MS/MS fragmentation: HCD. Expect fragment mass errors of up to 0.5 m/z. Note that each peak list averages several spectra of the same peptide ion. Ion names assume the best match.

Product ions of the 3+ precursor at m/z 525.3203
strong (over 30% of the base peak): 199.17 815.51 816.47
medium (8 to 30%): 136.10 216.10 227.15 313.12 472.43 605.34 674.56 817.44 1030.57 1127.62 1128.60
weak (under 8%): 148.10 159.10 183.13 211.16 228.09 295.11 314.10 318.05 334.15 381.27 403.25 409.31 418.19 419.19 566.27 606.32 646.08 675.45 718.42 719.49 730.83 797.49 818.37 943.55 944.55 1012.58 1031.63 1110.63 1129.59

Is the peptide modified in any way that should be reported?
No, nothing to report.

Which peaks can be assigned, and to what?
| m/z | ion |
|---|---|
| 815.51 | y7 |
| 199.17 | a2 |
| 816.47 | y7 isotope |
| 674.56 | y12(2+) |
| 136.10 | imm. Y |
| 227.15 | b2 |
| 605.34 | y5 |
| 1127.62 | y10 |
| 472.43 | y8(2+) |
| 1030.57 | y9 |
| 1128.60 | y10 isotope |
| 718.42 | y6 |
| 646.08 | y11(2+) |
| 943.55 | y8 |
| 1031.63 | y9 isotope |
| 606.32 | y5 isotope |
| 730.83 | y13(2+) |
| 419.19 | a4 |
| 944.55 | y8 isotope |
| 719.49 | y6 isotope |

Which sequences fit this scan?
{"LLGYPSKPIGLFIR": "firm, 99%"}

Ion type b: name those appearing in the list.
b2.

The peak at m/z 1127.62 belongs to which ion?
The peak at m/z 1127.62 is the ion y10, which here means the last 10 residues (PSKPIGLFIR), charge 1+.

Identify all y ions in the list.
y5, y6, y7, y8, y9, y10, y11, y12 and y13.